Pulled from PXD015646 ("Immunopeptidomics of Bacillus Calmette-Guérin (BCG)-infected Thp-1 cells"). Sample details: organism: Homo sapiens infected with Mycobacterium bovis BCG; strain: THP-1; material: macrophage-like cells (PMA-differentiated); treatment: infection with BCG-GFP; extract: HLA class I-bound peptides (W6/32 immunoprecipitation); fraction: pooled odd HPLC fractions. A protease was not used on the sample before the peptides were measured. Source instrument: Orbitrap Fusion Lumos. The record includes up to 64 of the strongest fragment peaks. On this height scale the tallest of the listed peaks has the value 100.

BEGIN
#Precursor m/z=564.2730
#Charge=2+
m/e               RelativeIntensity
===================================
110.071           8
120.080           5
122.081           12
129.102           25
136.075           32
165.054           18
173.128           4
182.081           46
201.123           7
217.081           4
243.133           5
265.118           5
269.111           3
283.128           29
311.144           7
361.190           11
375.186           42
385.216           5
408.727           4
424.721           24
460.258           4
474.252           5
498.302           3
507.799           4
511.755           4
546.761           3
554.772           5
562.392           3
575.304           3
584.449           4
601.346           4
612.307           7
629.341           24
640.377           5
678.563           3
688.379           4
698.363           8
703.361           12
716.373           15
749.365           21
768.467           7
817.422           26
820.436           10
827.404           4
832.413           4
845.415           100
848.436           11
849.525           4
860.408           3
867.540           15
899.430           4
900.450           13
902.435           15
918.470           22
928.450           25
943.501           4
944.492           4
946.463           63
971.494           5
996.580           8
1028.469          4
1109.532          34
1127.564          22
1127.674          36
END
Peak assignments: 182.081 is y1, 283.128 is y2, 899.430 is y7, 1028.469 is y8, 385.216 is b3, 498.302 is b4, 629.341 is b5, 716.373 is b6, 845.415 is b7, 946.463 is b8, 265.118 is y2-H2O, 698.363 is b6-H2O, 827.404 is b7-H2O, 928.450 is b8-H2O, 201.123 is a2, 601.346 is a5, 688.379 is a6, 817.422 is a7, 918.470 is a8, 217.081 is int. SE, 136.075 is imm Y
Matches: {"VERIMSETY": "99%"}
Modified residues: none
Calculated monoisotopic mass: 1126.5329 Da
Precursor error: -1.3 ppm
Precursor neutral mass: 1126.531 Da